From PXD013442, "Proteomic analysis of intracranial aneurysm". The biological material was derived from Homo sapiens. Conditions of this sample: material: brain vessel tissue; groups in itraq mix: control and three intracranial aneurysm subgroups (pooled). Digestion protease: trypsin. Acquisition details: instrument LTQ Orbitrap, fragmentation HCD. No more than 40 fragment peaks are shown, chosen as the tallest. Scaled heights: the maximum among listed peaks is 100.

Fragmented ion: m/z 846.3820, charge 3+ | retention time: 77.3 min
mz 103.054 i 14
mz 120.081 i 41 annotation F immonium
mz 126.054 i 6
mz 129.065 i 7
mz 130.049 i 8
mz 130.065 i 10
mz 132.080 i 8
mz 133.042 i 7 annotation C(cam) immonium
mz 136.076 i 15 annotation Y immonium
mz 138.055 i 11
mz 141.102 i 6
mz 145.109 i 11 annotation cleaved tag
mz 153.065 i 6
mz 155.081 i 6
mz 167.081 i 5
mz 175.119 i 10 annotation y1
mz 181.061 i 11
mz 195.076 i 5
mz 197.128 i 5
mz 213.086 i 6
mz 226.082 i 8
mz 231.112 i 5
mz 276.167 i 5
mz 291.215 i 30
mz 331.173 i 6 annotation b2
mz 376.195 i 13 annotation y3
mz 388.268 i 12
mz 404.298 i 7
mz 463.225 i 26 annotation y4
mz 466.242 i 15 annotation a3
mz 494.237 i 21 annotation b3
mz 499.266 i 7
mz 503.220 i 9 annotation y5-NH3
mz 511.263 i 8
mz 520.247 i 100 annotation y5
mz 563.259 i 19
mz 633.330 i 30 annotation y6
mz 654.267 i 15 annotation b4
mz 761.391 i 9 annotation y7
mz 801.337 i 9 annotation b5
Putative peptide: (itraq4)-EGYC(cam)FTEVLQNMC(cam)QIGSSNR (almost certain, 99%)
Modified residues: an iTRAQ 4-plex tag on the N-terminus, carbamidomethylation on C4 and carbamidomethylation on C13; Calculated mass: 2536.1267 Da; From protein: Fibrillin-1 (FBN1, P35555); Protein positions: 2336-2355; Residues whose order the peaks leave open: E1-G2, T6-C13, S18-N19